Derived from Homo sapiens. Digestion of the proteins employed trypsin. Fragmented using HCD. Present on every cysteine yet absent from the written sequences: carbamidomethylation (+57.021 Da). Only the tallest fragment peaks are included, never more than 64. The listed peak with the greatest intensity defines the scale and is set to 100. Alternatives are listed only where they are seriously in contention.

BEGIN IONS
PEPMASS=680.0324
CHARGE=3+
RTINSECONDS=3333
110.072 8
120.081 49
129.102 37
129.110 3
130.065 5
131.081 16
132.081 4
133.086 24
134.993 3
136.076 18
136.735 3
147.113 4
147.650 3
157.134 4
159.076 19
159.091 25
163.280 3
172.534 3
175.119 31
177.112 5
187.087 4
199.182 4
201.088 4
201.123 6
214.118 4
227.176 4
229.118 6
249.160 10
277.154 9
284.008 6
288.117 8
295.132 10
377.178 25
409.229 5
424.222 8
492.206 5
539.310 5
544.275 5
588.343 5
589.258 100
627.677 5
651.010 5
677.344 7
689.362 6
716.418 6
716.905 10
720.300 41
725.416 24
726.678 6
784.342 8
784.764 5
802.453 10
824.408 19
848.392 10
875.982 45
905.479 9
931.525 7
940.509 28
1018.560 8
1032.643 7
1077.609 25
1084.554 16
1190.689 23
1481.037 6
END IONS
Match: SAEFLLRIFLKMPDSDR (99%)
Modified residues: none; Calculated monoisotopic mass: 2037.0717 Da; Mass error: +1.8 ppm; Taxon: Homo sapiens
Annotation:
- imm(F), 120.081
- a2, 131.081
- b2, 159.076
- y1, 175.119
- internal LL-CO, 199.182
- internal AE, 201.088
- internal LL, 227.176
- b3, 288.117
- y5^2+, 295.132
- y3, 377.178
- b7^2+, 409.229
- y4, 492.206
- b9^2+, 539.310
- y5, 589.258
- y11^2+, 689.362
- b12-H2O^2+, 716.418
- b12-NH3^2+, 716.905
- y6, 720.300
- b12^2+, 725.416
- y13^2+, 802.453
- y7, 848.392
- y14^2+, 875.982
- y15^2+, 940.509
- b9, 1077.609
- b10, 1190.689